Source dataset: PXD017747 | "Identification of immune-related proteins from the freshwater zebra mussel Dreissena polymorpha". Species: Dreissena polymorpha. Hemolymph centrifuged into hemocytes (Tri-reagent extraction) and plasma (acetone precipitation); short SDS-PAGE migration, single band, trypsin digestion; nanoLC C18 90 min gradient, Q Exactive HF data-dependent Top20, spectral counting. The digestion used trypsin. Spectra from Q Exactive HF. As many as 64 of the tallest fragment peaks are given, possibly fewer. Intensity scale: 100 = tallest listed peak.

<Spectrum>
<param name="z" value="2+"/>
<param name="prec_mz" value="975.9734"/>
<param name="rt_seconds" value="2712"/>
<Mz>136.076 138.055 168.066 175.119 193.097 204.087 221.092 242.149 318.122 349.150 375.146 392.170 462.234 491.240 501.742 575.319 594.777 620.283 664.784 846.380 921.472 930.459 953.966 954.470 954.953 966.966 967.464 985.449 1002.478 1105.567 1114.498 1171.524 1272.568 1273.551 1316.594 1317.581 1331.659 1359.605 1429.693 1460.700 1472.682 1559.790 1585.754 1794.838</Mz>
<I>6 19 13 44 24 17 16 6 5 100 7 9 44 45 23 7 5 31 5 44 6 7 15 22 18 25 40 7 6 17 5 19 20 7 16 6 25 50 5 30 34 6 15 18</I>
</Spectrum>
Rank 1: GYQIISTGERPEEVGC(cam)R
Match confidence: 0.99
Competing matches: none found
Chemical formula: C81H131N25O29S | Calculated monoisotopic mass: 1949.9265 Da | Precursor mass error: +2.9 ppm | Backbone bonds with an ion: 11 of 16 | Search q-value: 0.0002 | Protein: Uncharacterized protein (DPMN_031324, A0A9D4RH80) | Measured neutral mass: 1949.932 Da
Identified fragments: 175.119 = y1, 392.170 = y3, 491.240 = y4, 620.283 = y5, 846.380 = y7, 1002.478 = y8, 501.742 = y8 2+, 594.777 = y10 2+, 221.092 = b2, 349.150 = b3, 462.234 = b4, 575.319 = b5, 1105.567 = b10, 1331.659 = b12, 1460.700 = b13, 318.122 = y2-NH3, 375.146 = y3-NH3, 985.449 = y8-NH3, 1114.498 = y9-NH3, 1171.524 = y10-NH3, 1272.568 = y11-NH3, 1359.605 = y12-NH3, 1472.682 = y13-NH3, 1585.754 = y14-NH3, 193.097 = a2, 966.966 = precursor-H2O 2+, 967.464 = precursor-NH3 2+, 242.149 = int(QI), 136.076 = imm(Y)